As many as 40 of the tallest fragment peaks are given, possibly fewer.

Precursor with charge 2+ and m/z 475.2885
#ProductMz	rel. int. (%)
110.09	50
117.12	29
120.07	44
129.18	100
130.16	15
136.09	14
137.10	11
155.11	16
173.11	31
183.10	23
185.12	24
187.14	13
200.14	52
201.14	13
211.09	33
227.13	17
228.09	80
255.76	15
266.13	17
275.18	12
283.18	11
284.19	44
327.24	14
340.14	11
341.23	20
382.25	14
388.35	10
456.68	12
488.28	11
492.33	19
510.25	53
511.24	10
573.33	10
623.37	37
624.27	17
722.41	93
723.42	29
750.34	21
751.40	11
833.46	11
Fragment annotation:
mz,ion
185.12,y1 +R(+10.01)
284.19,y2 +V
510.25,y4 +PE
255.76,y4++
623.37,y5 +L
722.41,y6 +V
228.09,b2 +VQ
327.24,b3 +V
266.13,y2-H2O
833.46,y7-NH3
211.09,b2-NH3
200.14,a2
511.24,y4 iso1
624.27,y5 iso1
723.42,y6 iso1
Peptide call: VQVLPEVR(+10.01)
Posterior probability: 99%
Molecular formula: C36[13C]6H74N8[15N]4O12
Precursor error: -0.8 ppm
Intensity explained: 50%
Backbone bonds with an ion: 5 of 7
Protein: Nectin-2 (NECTIN2, Q92692)
Location: 36-43
Observed mass: 948.562 Da
Order taken from the database: V1-Q2, P5-E6

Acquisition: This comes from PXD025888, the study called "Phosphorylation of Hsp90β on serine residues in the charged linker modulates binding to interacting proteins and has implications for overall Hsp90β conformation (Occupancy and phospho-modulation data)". The material is from Homo sapiens. MS used: Orbitrap Fusion. Fragment m/z values are accurate only to about 0.5.